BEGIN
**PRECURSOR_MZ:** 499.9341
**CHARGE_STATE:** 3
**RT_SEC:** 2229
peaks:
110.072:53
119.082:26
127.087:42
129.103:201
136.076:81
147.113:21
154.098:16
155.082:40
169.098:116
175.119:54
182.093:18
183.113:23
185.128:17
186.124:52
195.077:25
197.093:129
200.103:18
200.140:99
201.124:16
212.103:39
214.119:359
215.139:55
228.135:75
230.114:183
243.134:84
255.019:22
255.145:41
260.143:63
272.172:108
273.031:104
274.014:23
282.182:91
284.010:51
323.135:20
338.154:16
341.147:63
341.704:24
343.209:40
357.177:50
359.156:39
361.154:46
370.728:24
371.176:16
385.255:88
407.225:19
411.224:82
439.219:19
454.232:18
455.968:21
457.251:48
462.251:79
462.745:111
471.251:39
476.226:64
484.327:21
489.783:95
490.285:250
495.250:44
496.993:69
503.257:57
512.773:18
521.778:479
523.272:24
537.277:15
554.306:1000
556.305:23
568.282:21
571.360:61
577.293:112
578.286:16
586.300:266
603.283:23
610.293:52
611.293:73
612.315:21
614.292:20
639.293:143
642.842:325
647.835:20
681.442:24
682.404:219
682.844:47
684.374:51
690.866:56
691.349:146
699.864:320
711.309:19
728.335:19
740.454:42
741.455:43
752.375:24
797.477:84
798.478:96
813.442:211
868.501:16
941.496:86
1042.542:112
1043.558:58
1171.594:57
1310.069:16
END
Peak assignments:
  175.119 y1+
  272.172 y2+
  343.209 y3+
  457.251 y4+
  554.306 y5+
  682.404 y6+
  341.704 y6++
  813.442 y7+
  407.225 y7++
  941.496 y8+
  471.251 y8++
  1042.542 y9+
  521.778 y9++
  1171.594 y10+
  586.300 y10++
  642.842 y11++
  699.864 y12++
  214.119 b2+
  255.145 y2-NH3+
  537.277 y5-NH3+
  462.745 y8-NH3++
  512.773 y9-H2O++
  577.293 y10-H2O++
  691.349 y12-NH3++
  197.093 b2-NH3+
  439.219 b4-NH3+
  186.124 a2+
  169.098 int(AP)
  200.140 int(NL-CO)
  212.103 int(PN)
  215.139 int(LE-CO)
  228.135 int(NL)
  230.114 int(TQ)
  243.134 int(LE)
  260.143 int(MK)
  341.147 int(ETQ-H2O)
  357.177 int(NLE)
  359.156 int(ETQ)
  361.154 int(TQM)
Possible identities:
  VNLETQMKPNAPR	99%
Modifications: none
Formula: C63H108N20O20S
Calculated mass: 1496.7769 Da
Error: +2.3 ppm
Share of listed intensity explained: 64%
Cleavages seen: 12 of 12
From protein: Interleukin-27 receptor subunit alpha (IL27RA, Q6UWB1)
Protein positions: 120-132
Organism: Homo sapiens
Precursor neutral mass: 1496.780 Da
Residues whose order the peaks leave open: none

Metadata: The biological source of the sample is Homo sapiens. Ion dissociation was performed by HCD.